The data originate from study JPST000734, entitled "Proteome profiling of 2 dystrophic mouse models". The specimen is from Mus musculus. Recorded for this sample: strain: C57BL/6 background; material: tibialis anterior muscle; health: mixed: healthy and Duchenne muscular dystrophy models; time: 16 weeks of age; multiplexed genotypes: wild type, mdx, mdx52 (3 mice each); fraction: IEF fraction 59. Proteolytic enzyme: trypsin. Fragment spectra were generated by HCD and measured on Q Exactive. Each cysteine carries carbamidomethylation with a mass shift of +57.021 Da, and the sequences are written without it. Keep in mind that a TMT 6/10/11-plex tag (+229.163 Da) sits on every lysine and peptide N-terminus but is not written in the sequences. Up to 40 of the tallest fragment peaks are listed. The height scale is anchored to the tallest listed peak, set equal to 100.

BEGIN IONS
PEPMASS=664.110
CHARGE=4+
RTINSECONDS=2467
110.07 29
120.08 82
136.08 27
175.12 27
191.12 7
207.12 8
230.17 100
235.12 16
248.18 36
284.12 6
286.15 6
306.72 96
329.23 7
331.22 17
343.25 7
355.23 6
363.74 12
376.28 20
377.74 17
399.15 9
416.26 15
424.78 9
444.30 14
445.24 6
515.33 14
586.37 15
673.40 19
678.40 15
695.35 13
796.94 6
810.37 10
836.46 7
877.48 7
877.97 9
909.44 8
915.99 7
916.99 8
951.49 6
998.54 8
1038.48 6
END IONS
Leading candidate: TLM[Oxidation]LNEDKPADDYSAVLQR [85%] or TLMLNEDKP[Oxidation]ADDYSAVLQR [5%]
Mods: oxidation on M3 | Calculated monoisotopic mass: 2652.3835 Da | Share of listed intensity explained: 40% | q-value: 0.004 | From protein: Sarcalumenin (Srl, Q7TQ48) | Protein positions: 40-58 | Observed mass: 2652.411 Da
Marked peaks (best match): y1 = 175.12, y3 = 416.26, y4 = 515.33, y5 = 586.37, y6 = 673.40, y7 = 836.46, y8 = 951.49, b1 = 331.22, b2 = 444.30, y2-NH3 = 286.15, b7-CH4SO = 998.54, int. PAD = 284.12, int. PADD = 399.15, Y immonium = 136.08, cleaved tag = 230.17